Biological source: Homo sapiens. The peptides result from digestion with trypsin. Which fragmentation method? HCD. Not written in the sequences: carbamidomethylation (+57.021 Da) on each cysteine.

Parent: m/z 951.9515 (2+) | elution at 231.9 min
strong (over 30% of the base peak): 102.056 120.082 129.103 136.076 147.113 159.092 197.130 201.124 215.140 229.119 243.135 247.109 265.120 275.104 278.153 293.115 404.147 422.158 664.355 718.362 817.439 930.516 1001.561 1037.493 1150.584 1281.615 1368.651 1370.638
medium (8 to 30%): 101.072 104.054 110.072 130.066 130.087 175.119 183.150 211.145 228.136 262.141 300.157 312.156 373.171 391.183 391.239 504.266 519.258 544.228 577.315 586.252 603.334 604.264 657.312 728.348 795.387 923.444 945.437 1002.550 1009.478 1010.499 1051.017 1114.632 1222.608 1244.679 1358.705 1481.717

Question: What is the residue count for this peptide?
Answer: Its length is 15 residues.

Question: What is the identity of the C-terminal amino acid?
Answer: Residue: lysine (K).

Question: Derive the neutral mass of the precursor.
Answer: 1901.888 Da = 2 × (m/z − 1.00728).

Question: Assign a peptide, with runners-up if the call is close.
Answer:
  EYEISMLNQMSWLMK - 0.99

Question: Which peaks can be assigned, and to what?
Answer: {"imm Q": 101.07, "a1+": 102.06, "imm M": 104.05, "y1-H2O+": 129.10, "y1-NH3+": 130.09, "imm Y": 136.08, "y1+": 147.11, "imm W": 159.09, "int(IS)": 201.12, "int(EI-CO)": 215.14, "int(LN)": 228.14, "int(EI)": 243.14, "a2+": 265.12, "b2-H2O+": 275.10, "y2+": 278.15, "b2+": 293.12, "y3+": 391.24, "b3-H2O+": 404.15, "b3+": 422.16, "y8++": 519.26, "y4+": 577.32, "b5-H2O+": 604.26, "y5+": 664.36, "y6+": 795.39, "y7+": 923.44, "y8+": 1037.49, "y9+": 1150.58, "y10+": 1281.62, "y11+": 1368.65, "y12+": 1481.72}

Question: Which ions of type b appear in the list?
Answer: b2 and b3.

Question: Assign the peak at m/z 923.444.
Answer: At m/z 923.444 the ion is y7+, which denotes the last 7 residues (QMSWLMK), charge 1+.

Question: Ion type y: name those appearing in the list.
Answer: y1, y2, y3, y4, y5, y6, y7, y8, y9, y10, y11 and y12.

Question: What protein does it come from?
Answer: Nuclear pore complex protein Nup205 (NUP205, Q92621), residues 1104 to 1118.